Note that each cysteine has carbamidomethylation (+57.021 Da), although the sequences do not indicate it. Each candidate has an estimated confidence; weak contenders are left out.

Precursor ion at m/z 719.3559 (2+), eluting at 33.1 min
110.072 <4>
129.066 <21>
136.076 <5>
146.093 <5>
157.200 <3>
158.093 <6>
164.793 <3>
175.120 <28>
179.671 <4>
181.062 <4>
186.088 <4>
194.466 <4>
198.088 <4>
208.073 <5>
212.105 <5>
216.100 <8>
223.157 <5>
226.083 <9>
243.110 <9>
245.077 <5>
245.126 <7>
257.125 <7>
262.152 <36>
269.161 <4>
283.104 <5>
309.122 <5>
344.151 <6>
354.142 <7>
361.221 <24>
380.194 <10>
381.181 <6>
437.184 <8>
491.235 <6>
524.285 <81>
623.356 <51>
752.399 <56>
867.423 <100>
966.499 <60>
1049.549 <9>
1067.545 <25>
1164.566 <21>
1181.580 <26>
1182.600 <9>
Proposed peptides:
* AGQNTVDEVYVSR | confident, 99%
PTMs: none; Formula: C60H96N18O23; Share of listed intensity explained: 83%; Backbone bonds with an ion: 11 of 12; Source protein: Signal transducer and activator of transcription 2 (STAT2, P52630); Residues: 824-836; Taxon: Homo sapiens; Observed mass: 1436.697 Da; Order not fixed by the main ion series: A1-G2
Identified fragments: 867.423 is y7, 524.285 is y4, 966.499 is y8, 752.399 is y6, 623.356 is y5, 262.152 is y2, 175.120 is y1, 1181.580 is y10, 1067.545 is y9, 361.221 is y3, 1164.566 is y10-NH3, 129.066 is b2, 243.110 is QN internal, 216.100 is NT internal, 245.126 is y2-NH3, 354.142 is b4-NH3, 257.125 is b3, 158.093 is y1-NH3, 245.077 is DE internal, 136.076 is immonium Y, 186.088 is GQ internal, 198.088 is NT-H2O internal

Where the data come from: Sample origin: Homo sapiens. MS2 fragmentation method: HCD.